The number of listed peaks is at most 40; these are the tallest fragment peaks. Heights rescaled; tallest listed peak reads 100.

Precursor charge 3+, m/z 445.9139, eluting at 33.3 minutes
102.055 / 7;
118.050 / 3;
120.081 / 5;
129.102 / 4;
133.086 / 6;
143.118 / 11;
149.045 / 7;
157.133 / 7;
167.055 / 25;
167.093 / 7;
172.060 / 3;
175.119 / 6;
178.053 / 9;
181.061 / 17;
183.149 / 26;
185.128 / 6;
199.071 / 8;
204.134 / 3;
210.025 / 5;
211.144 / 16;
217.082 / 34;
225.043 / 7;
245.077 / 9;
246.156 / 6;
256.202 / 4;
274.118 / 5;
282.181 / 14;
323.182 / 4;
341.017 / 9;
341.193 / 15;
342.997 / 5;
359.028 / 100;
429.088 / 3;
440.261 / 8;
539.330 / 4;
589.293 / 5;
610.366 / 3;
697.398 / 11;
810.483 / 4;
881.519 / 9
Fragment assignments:
217.082 → a2
341.193 → y2
282.181 → internal PLA
697.398 → y6
881.519 → y8
245.077 → b2
440.261 → y3
102.055 → imm E
539.330 → y4
810.483 → y7
323.182 → y2-H2O
129.102 → y1-H2O
610.366 → y5
ID: DEPLALSAVVH(cam)K
ID confidence: 0.70
Alternatives: something else, probability 0.30

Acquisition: The biological material was derived from Macrostomum lignano. The protein sample was treated with trypsin for digestion. The spectra come from Q Exactive, and fragmentation was by HCD.